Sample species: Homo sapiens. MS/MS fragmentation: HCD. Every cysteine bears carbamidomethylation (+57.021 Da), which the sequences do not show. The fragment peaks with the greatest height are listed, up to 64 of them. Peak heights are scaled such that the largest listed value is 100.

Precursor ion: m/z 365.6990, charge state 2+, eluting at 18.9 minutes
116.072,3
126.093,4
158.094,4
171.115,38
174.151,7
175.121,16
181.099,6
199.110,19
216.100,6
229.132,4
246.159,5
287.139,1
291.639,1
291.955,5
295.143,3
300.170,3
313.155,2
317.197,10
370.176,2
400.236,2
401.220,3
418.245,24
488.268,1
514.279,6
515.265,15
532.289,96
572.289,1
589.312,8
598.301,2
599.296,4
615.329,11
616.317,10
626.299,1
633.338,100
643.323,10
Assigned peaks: [(175.121, "y1+"), (246.159, "y2+"), (317.197, "y3+"), (418.245, "y4+"), (532.289, "y5+"), (633.338, "y6+"), (199.110, "b2+"), (313.155, "b3+"), (158.094, "y1-NH3+"), (229.132, "y2-NH3+"), (300.170, "y3-NH3+"), (400.236, "y4-H2O+"), (401.220, "y4-NH3+"), (514.279, "y5-H2O+"), (515.265, "y5-NH3+"), (615.329, "y6-H2O+"), (616.317, "y6-NH3+"), (181.099, "b2-H2O+"), (295.143, "b3-H2O+"), (171.115, "a2+"), (216.100, "internal TN"), (287.139, "internal NTA")]
Best candidate: PTNTAAR (99%)
Chemical formula: C29H51N11O11
Matched intensity: 89%
Species: Homo sapiens
Precursor neutral mass: 729.383 Da